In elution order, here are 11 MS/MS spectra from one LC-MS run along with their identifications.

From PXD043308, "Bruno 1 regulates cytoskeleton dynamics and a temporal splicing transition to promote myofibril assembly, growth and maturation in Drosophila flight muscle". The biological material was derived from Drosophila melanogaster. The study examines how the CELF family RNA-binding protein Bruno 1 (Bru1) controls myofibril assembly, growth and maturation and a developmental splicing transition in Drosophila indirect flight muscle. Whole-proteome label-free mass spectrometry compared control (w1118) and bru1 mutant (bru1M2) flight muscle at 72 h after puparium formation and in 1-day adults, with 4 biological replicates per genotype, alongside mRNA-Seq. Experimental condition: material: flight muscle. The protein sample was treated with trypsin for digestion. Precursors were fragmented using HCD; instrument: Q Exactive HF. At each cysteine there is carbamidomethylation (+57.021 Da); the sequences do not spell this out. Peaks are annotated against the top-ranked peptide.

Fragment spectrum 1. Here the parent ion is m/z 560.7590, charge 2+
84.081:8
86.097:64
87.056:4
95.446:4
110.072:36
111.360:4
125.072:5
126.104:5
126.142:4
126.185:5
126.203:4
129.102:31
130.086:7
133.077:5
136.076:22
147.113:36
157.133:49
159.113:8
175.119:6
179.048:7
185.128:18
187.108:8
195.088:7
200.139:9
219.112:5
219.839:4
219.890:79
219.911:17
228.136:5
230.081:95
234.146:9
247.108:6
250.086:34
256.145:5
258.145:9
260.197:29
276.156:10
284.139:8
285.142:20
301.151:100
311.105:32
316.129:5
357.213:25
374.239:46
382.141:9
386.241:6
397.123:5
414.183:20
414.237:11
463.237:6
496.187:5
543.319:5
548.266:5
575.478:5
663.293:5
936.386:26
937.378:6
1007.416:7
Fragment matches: K-NH3 immonium (84.08) | L/I immonium (86.10) | N immonium (87.06) | y1-H2O (129.10) | y1-NH3 (130.09) | y1 (147.11) | a2 (157.13) | b2 (185.13) | y2 (234.15) | y5 (548.27) | y6 (663.29) | y9 (936.39) | y10 (1007.42)
Plausible peptides:
1. LAGSEDNAESK (prob. 0.99)
Theoretical neutral mass: 1119.5044 Da

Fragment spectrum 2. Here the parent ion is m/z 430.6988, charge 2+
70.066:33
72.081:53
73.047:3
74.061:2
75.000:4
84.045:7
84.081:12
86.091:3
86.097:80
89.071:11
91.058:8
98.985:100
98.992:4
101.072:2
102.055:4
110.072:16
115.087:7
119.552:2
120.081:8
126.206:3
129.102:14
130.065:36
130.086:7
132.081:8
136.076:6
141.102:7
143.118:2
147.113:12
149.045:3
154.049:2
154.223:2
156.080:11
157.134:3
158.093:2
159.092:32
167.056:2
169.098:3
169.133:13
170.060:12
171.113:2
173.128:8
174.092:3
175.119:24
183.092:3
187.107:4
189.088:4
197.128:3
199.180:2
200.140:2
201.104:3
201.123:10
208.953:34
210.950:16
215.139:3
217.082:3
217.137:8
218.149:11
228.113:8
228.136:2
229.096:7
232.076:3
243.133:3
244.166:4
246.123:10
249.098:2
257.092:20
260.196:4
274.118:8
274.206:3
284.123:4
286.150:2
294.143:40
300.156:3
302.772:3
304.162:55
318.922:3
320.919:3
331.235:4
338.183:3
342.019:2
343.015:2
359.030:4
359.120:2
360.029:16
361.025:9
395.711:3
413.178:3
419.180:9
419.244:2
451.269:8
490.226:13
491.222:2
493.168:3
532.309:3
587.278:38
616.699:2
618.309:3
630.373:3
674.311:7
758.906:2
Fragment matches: P immonium (70.07) | E-H2O immonium (84.05) | E immonium (102.06) | y1-NH3 (158.09) | W immonium (159.09) | y1 (175.12) | a2 (246.12) | b2 (274.12) | internal PAD (284.12) | y2-H2O (286.15) | y5^2+ (294.14) | y2 (304.16) | y4 (490.23) | y5 (587.28) | y6 (674.31)
Plausible peptides:
1. WSPADER (prob. 0.99)
Theoretical neutral mass: 859.3824 Da

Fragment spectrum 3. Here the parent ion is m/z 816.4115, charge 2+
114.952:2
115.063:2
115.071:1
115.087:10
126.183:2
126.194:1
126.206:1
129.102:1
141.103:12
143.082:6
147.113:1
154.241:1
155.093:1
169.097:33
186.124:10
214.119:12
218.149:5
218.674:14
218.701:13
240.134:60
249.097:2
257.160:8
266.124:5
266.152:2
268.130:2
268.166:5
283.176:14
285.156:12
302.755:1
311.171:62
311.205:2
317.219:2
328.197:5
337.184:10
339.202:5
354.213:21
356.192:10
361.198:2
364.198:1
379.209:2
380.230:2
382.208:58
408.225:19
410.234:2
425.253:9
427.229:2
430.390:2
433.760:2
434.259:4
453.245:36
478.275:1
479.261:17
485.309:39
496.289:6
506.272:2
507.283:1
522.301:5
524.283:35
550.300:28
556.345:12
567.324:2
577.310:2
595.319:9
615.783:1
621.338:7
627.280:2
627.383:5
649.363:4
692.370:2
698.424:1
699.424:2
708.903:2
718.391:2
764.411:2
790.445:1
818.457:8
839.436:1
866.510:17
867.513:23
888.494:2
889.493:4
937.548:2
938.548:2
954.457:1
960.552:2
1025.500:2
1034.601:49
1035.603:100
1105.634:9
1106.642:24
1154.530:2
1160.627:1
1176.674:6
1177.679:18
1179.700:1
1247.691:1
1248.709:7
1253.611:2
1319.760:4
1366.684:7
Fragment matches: b2-NH3 (249.10) | b2 (266.12) | b3-H2O (361.20) | b3 (379.21) | b4 (478.28) | y5 (627.28) | y7 (839.44) | y8 (954.46) | y9 (1025.50) | y10 (1154.53) | y11 (1253.61) | y12 (1366.68)
Plausible peptides:
1. HQLVEADIVAHEDR (prob. 0.90)
Theoretical neutral mass: 1630.8063 Da

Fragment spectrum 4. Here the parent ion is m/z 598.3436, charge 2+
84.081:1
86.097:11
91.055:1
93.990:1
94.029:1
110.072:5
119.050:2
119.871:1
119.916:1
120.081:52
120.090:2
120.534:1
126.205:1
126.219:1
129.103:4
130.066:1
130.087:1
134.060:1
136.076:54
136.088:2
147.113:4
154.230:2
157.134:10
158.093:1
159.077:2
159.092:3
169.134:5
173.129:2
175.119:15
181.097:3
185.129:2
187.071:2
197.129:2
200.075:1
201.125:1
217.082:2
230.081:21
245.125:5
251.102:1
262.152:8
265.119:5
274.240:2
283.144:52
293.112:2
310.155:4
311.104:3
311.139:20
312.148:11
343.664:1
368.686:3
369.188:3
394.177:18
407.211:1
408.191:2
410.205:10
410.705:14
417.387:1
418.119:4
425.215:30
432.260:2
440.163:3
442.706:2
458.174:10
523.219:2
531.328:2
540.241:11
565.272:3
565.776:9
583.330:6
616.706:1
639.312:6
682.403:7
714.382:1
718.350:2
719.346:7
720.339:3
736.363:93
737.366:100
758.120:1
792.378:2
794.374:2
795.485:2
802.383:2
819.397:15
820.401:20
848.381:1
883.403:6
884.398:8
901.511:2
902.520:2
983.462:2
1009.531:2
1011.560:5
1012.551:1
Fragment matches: L/I immonium (86.10) | H immonium (110.07) | a2 (157.13) | y1-NH3 (158.09) | y1 (175.12) | b2 (185.13) | y2-NH3 (245.13) | y2 (262.15) | y5 (583.33) | y6 (682.40) | y7 (795.49) | y9 (1011.56)
Plausible peptides:
1. ALSELVAIHSR (prob. 0.90)
Theoretical neutral mass: 1194.6721 Da
Likely interfering peptide: FYM[Oxidation]PVDYSR (2+), giving b2 (311.14) | y3 (425.22) | b3 (458.17) | y4 (540.24) | y5 (639.31) | y6 (736.36) | y7 (883.40)

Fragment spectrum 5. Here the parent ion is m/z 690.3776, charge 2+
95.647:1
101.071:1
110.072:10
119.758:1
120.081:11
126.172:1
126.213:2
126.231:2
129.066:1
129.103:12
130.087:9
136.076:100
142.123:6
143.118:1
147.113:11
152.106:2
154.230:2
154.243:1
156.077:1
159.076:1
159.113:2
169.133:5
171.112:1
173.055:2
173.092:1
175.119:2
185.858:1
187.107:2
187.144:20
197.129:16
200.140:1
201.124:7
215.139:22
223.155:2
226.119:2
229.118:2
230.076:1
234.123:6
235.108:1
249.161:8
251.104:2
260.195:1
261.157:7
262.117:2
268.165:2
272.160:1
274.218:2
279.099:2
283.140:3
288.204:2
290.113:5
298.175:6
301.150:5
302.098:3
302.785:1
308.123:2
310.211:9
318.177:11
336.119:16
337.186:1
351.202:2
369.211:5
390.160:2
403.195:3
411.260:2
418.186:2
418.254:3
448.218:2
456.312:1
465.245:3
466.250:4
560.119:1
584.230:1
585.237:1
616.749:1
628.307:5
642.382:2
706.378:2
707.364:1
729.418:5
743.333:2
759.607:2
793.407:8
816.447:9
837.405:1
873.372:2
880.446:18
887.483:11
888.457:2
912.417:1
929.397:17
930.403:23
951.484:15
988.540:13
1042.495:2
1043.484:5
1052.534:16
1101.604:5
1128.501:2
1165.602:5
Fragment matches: y1-H2O (129.10) | y1-NH3 (130.09) | y1 (147.11) | a2 (187.14) | b2-H2O (197.13) | b2 (215.14) | y2 (260.20) | b3-H2O (310.21) | b4-H2O (411.26) | y6-CH4SO (642.38) | y6 (706.38) | y7-CH4SO (729.42) | y7 (793.41) | y8-CH4SO (816.45) | y8 (880.45) | y9-CH4SO (887.48) | y9 (951.48) | y10 (1052.53) | y11 (1165.60)
Plausible peptides:
1. LTLTASSGEM[Oxidation]LIK (prob. 0.99)
Theoretical neutral mass: 1378.7378 Da
Likely interfering peptide: GDYIGEDYFGNK (2+), giving b2 (173.06) | y2 (261.16) | y3 (318.18) | b3 (336.12) | y4 (465.25) | y5 (628.31) | y6 (743.33) | y8 (929.40)

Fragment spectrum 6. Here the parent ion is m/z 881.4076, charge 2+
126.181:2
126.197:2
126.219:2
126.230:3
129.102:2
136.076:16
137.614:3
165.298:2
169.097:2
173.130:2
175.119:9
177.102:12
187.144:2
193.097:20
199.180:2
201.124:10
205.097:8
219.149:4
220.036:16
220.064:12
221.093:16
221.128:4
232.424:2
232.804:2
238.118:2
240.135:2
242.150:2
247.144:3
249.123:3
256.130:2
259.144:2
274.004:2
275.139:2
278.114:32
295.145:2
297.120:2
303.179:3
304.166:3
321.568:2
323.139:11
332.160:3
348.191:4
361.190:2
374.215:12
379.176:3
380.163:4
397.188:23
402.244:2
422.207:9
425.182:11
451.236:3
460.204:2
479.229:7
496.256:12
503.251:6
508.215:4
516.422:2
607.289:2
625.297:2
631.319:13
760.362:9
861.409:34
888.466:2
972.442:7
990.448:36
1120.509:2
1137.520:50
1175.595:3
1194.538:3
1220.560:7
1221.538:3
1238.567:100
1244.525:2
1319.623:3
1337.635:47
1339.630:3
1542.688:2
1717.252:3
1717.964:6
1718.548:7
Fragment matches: Y immonium (136.08) | internal VT-CO (173.13) | y1 (175.12) | internal GF-CO (177.10) | a2 (193.10) | internal VT (201.12) | internal GF (205.10) | internal FV-CO (219.15) | b2 (221.09) | internal TF-CO (221.13) | internal FV (247.14) | internal TF (249.12) | b3 (278.11) | y2 (303.18) | internal GFV (304.17) | internal FVT (348.19) | y3 (374.22) | a4 (397.19) | b4 (425.18) | b6-H2O (607.29) | b6 (625.30) | y5 (631.32) | y6 (760.36) | y7 (861.41) | y8-H2O (972.44) | y8 (990.45) | y9 (1137.52) | y10-H2O (1220.56) | y10-NH3 (1221.54) | y10 (1238.57) | y11-H2O (1319.62) | y11 (1337.64)
Plausible peptides:
1. GYGFVTFETEQEAQR (prob. 0.99)
Theoretical neutral mass: 1760.8006 Da

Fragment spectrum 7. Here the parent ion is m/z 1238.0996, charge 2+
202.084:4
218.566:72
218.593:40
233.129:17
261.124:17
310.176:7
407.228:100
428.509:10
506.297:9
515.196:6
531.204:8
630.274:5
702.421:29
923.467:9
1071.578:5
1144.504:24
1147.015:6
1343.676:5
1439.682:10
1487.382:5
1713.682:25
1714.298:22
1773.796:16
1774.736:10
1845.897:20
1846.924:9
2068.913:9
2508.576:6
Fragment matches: internal NS (202.08) | internal PY-CO (233.13) | internal PY (261.12) | y2 (310.18) | y3 (407.23) | y4 (506.30) | b5 (531.20) | b6 (630.27) | y6 (702.42) | y16^2+ (923.47) | b16 (1773.80) | y16 (1845.90)
Plausible peptides:
1. VNSDDVPIFQAHGDYDPVVPYK (prob. 0.90)
Theoretical neutral mass: 2474.1754 Da

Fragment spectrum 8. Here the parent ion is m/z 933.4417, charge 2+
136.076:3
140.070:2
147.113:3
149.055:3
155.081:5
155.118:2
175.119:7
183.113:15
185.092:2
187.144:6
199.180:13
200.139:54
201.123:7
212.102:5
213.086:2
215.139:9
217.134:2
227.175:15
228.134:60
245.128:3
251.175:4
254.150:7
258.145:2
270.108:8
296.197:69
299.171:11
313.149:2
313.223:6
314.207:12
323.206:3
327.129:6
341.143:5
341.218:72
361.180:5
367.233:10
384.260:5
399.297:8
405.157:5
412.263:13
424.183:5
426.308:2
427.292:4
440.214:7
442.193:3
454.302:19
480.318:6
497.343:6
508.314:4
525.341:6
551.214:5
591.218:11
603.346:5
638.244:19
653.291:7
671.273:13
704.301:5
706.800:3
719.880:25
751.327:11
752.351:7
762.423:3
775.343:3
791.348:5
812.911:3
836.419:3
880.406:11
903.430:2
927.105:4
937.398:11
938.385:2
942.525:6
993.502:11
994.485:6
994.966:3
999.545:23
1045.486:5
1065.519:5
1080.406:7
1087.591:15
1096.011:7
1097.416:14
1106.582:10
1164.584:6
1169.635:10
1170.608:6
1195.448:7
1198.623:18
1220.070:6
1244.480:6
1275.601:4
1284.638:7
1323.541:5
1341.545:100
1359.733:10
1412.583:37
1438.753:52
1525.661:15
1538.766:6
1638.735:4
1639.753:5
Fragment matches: y1 (147.11) | internal IL-CO (199.18) | a2 (200.14) | internal PF-CO (217.13) | internal IL (227.18) | b2 (228.13) | internal PF (245.13) | a3 (313.22) | b3-H2O (323.21) | b3 (341.22) | internal PFC (405.16) | a4 (426.31) | b4 (454.30) | a5 (497.34) | b5-NH3 (508.31) | b5 (525.34) | y4 (551.21) | y5 (638.24) | y11^2+ (671.27) | y12^2+ (706.80) | y6 (751.33) | y8 (937.40) | y9-NH3 (1080.41) | y9 (1097.42) | y10 (1244.48) | y11-H2O (1323.54) | y11 (1341.55) | y12 (1412.58) | y13 (1525.66) | y14 (1638.74)
Plausible peptides:
1. NILLAPFCGEISCEDK (prob. 0.99)
Theoretical neutral mass: 1864.8699 Da
Likely interfering peptide: VTLIPGDGIGPEISAAVQK (2+), giving b2 (201.12) | b3 (314.21) | b4 (427.29) | y6 (603.35) | y9 (942.53) | y10 (999.55) | y15 (1438.75)

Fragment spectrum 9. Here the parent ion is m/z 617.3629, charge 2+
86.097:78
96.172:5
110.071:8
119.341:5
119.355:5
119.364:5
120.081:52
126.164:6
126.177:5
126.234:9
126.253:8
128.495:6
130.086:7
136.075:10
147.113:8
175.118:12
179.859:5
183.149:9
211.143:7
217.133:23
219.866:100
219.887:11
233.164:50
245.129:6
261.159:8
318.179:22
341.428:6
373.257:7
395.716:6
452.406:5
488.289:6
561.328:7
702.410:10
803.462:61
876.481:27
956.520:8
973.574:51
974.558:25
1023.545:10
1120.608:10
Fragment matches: L/I immonium (86.10) | F immonium (120.08) | y1 (175.12) | a2 (233.16) | b2 (261.16) | b3 (318.18) | y3 (373.26) | y4 (488.29) | y6 (702.41) | y7 (803.46) | y9 (973.57)
Plausible peptides:
1. LFGITTLDVVR (prob. 0.99)
Theoretical neutral mass: 1232.7129 Da

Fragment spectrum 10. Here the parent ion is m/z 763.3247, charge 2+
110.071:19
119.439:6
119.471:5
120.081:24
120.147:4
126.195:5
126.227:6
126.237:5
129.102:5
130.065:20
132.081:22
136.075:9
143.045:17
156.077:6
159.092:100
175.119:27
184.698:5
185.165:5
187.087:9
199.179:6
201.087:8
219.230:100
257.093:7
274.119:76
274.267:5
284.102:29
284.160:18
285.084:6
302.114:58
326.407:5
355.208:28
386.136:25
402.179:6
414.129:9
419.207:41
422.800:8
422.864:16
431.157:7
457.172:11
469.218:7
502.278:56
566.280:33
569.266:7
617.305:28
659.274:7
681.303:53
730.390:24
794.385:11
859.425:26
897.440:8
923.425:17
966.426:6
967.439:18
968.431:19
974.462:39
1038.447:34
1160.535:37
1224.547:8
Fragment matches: F immonium (120.08) | W immonium (159.09) | y1 (175.12) | a2 (274.12) | b2-H2O (284.10) | b2 (302.11) | y3-CH4SO (355.21) | y3-NH3 (402.18) | y3 (419.21) | internal WDE (431.16) | y4-CH4SO (502.28) | y4 (566.28) | y5-CH4SO (617.31) | y5 (681.30) | y6-CH4SO (730.39) | y6 (794.39) | y7-CH4SO (859.43) | y7 (923.43) | y8-CH4SO (974.46) | y8 (1038.45) | y9-CH4SO (1160.54) | y9 (1224.55)
Plausible peptides:
1. DWWDELDFPM[Oxidation]R (prob. 0.99)
Theoretical neutral mass: 1524.6344 Da

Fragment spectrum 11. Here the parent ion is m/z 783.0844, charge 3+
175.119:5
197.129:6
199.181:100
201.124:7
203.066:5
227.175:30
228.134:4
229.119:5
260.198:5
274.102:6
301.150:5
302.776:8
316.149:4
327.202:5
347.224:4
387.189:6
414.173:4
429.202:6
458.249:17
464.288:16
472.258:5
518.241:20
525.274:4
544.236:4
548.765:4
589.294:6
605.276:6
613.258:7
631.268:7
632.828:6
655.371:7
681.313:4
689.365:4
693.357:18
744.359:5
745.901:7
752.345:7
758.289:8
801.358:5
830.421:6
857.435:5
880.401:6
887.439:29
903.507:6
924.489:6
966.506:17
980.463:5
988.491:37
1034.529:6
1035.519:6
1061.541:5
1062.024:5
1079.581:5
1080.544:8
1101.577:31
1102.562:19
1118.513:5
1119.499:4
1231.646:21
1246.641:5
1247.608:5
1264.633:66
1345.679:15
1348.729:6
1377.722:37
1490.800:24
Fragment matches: a2 (199.18) | internal LS (201.12) | internal SD (203.07) | b2 (227.18) | y2 (260.20) | internal SDA (274.10) | internal SNV (301.15) | internal LSD (316.15) | internal NVL (327.20) | internal LSDA (387.19) | y4 (464.29) | y12^2+ (632.83) | y13^2+ (689.37) | y7 (693.36) | y14^2+ (745.90) | y8 (830.42) | b9 (857.44) | y9 (887.44) | y18^2+ (924.49) | y10 (988.49) | b21-H2O^2+ (1035.52) | y11 (1101.58) | y12-H2O (1246.64) | y12-NH3 (1247.61) | y12 (1264.63) | y13 (1377.72) | y14 (1490.80)
Plausible peptides:
1. LLSDAGSNVLIYLTGHGGDGFLK (prob. 0.99)
Theoretical neutral mass: 2346.2220 Da